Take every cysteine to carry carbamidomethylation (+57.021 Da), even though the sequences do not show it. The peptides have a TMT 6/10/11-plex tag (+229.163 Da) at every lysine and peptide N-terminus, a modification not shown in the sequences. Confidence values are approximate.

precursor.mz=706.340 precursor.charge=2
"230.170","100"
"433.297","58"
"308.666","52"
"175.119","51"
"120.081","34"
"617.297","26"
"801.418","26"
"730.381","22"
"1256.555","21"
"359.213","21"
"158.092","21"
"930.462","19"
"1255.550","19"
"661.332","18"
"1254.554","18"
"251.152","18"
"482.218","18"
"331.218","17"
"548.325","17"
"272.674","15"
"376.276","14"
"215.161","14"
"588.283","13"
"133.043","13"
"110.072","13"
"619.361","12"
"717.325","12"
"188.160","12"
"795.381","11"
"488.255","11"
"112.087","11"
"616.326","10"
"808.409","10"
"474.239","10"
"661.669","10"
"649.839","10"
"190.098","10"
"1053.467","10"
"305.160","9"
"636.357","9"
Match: EEELAECFR
Est. probability: 0.99
Modifications: only the fixed ones | Elemental formula: C57[13C]4H95N14[15N]O21S | Calculated monoisotopic mass: 1410.6652 Da | Matched intensity: 51% | Bond coverage: 7 of 8 | Precursor neutral mass: 1410.665 Da
Fragment matches: 112.087 -> imm R-NH3, 120.081 -> imm F, 133.043 -> imm C(cam), 158.092 -> y1-NH3+, 175.119 -> y1+, 230.170 -> cleaved tag, 305.160 -> y2-NH3+, 331.218 -> a1+, 359.213 -> b1+, 482.218 -> y3+, 488.255 -> b2+, 617.297 -> b3+, 730.381 -> b4+, 795.381 -> y6+, 801.418 -> b5+, 930.462 -> b6+, 1053.467 -> y8+

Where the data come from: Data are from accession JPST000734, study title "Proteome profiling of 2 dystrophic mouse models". Taxon: Mus musculus. Conditions of this sample: strain: C57BL/6 background; material: tibialis anterior muscle; health: mixed: healthy and Duchenne muscular dystrophy models; time: 16 weeks of age; multiplexed genotypes: wild type, mdx, mdx52 (3 mice each); fraction: IEF fraction 20. Protease used: trypsin. Which instrument and fragmentation? Q Exactive and HCD.